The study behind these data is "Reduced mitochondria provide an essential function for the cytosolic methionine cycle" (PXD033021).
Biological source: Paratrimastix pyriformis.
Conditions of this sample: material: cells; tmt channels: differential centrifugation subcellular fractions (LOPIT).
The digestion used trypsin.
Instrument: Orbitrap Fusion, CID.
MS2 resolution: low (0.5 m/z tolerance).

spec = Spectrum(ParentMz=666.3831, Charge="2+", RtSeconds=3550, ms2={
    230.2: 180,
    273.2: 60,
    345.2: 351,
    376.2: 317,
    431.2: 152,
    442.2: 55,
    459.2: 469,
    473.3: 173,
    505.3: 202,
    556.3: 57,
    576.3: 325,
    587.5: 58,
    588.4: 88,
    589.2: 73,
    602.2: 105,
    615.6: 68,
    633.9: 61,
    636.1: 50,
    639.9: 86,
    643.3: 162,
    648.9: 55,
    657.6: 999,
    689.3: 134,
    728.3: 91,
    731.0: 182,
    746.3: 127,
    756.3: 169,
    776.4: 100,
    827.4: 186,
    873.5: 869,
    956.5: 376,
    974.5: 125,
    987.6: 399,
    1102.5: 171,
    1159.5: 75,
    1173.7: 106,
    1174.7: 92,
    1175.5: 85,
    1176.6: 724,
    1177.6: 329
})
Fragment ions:
657.6 → parent-H2O^2+
873.5 → y6
459.2 → b2
987.6 → y7
956.5 → b7
345.2 → b1
576.3 → y3
376.2 → y1
505.3 → y2
827.4 → b6
756.3 → b5
643.3 → b4
431.2 → a2
689.3 → y4
776.4 → y5
556.3 → b3
442.2 → b2-NH3
Putative peptide: [+229.1629]-DNPSLAEK[+229.1629] [secure, 99%]
Mass error: +1.4 ppm
Explained intensity: 63%
Protein match: Importin subunit alpha (PAPYR_3162, A0ABQ8UMY3)
Taxon: Paratrimastix pyriformis
Measured neutral mass: 1330.752 Da